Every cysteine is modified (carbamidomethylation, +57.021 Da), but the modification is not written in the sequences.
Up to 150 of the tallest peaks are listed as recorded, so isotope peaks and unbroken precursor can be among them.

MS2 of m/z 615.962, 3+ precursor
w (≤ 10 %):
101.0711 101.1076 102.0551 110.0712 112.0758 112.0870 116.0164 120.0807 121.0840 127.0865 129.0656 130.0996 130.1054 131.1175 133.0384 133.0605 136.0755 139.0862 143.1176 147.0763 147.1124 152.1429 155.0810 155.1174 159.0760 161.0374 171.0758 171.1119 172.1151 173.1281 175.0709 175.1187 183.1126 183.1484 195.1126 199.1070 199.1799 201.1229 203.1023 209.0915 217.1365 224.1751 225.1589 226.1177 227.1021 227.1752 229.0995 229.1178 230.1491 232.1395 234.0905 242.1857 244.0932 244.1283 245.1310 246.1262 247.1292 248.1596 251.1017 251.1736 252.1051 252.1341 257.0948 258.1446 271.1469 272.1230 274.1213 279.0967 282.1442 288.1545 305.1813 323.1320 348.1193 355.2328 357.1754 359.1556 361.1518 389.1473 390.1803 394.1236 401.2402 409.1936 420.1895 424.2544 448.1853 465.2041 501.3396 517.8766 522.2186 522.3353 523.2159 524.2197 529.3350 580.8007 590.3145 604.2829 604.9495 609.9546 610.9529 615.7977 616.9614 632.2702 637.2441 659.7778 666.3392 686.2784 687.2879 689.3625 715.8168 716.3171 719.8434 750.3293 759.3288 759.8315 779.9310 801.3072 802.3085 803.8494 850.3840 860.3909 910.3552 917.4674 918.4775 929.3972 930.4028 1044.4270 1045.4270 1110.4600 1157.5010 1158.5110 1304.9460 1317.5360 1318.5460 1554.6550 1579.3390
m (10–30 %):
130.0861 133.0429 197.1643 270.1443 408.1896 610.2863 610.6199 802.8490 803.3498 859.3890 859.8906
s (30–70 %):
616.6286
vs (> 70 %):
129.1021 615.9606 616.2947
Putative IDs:
1) KLSSLCIDKDYDCTK | 99%
Molecular formula: C77H128N20O28S2; Matched intensity: 78%; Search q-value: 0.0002; Protein: Bm8157, isoform d (Bm8157, A0A1P6CDW2); Location: 170-184; Organism: Brugia malayi; Neutral mass: 1844.864 Da; Stretches of unproven order: none
Identified fragments: 147.1124 -> y1, 248.1596 -> y2, 408.1896 -> y3, 523.2159 -> y4, 686.2784 -> y5, 801.3072 -> y6, 929.3972 -> y7, 465.2041 -> y7(2+), 1044.4270 -> y8, 1157.5010 -> y9, 1317.5360 -> y10, 715.8168 -> y11(2+), 759.3288 -> y12(2+), 802.8490 -> y13(2+), 859.3890 -> y14(2+), 242.1857 -> b2, 529.3350 -> b5, 689.3625 -> b6, 917.4674 -> b8, 580.8007 -> b10(2+), 719.8434 -> b12(2+), 850.3840 -> b14(2+), 129.1021 -> y1-H2O, 130.0861 -> y1-NH3, 230.1491 -> y2-H2O, 390.1803 -> y3-H2O, 750.3293 -> y12-H2O(2+), 224.1751 -> b2-H2O, 225.1589 -> b2-NH3, 101.1076 -> a1, 501.3396 -> a5, 609.9546 -> p-H2O(3+), 610.2863 -> p-NH3(3+), 615.9606 -> p(3+), 270.1443 -> LSS-H2O internal, 288.1545 -> LSS internal, 359.1556 -> DKD internal, 361.1518 -> SLC internal, 389.1473 -> CID internal, 394.1236 -> DYD internal, 401.2402 -> LSSL internal, 448.1853 -> SSLC internal, 522.2186 -> DKDY internal, 133.0429 -> Imm-C(cam), 136.0755 -> Imm-Y, 130.1054 -> y1-H2O M+1, 271.1469 -> LSS-H2O internal M+1, 409.1936 -> y3 M+1, 524.2197 -> y4 M+1, 610.6199 -> p-NH3(3+) M+1, 610.9529 -> p-NH3(3+) M+2, 616.2947 -> p(3+) M+1, 616.6286 -> p(3+) M+2, 616.9614 -> p(3+) M+3, 687.2879 -> y5 M+1, 716.3171 -> y11(2+) M+1, 759.8315 -> y12(2+) M+1, 802.3085 -> y6 M+1, 803.3498 -> y13(2+) M+1, 803.8494 -> y13(2+) M+2, 859.8906 -> y14(2+) M+1, 860.3909 -> y14(2+) M+2, 918.4775 -> b8 M+1, 930.4028 -> y7 M+1, 1045.4270 -> y8 M+1, 1158.5110 -> y9 M+1, 1318.5460 -> y10 M+1

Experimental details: Sample organism: Brugia malayi. Experimental condition: material: whole worms; time: adult male; treatment: PNGase F deglycosylation in 18O water; extract: total tryptic peptides (no enrichment). Proteolytic enzyme: trypsin. Spectra from Q Exactive.